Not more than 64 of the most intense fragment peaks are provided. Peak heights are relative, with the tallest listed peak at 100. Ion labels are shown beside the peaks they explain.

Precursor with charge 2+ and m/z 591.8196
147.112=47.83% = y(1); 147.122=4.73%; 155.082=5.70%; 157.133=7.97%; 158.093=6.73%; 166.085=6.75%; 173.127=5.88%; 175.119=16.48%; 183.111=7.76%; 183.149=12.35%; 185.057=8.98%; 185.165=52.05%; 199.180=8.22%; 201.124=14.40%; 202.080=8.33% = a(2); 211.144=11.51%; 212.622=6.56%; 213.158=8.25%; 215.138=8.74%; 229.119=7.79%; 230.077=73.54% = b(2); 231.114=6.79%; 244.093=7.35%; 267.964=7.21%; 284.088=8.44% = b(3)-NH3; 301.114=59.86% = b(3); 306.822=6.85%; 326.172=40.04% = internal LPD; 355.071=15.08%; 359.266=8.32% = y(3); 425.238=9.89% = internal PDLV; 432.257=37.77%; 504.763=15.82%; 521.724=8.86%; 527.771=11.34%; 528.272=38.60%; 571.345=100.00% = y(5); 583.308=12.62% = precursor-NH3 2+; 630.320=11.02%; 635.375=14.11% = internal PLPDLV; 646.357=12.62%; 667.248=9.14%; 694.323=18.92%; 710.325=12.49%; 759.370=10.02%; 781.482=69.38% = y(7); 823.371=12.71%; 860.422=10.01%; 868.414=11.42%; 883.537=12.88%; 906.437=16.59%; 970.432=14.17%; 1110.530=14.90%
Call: NDATPLPDLVK - good
PTMs: none | Elemental formula: C52H87N13O18 | Theoretical neutral mass: 1181.6292 Da | Error: -3.8 ppm | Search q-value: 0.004 | Protein: HPt domain-containing protein (Bd0301, Q6MR00) | Residues: 77-87 | Measured neutral mass: 1181.625 Da | Order not fixed by the main ion series: N1-D2, P5-L6, P7-D8, L9-V10

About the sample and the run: Experimental condition: organism: Bdellovibrio bacteriovorus; material: cells; extract: whole cell extract; method: Q Exactive, HCD, 120 min gradient. Digestion: trypsin. Fragmentation used: HCD.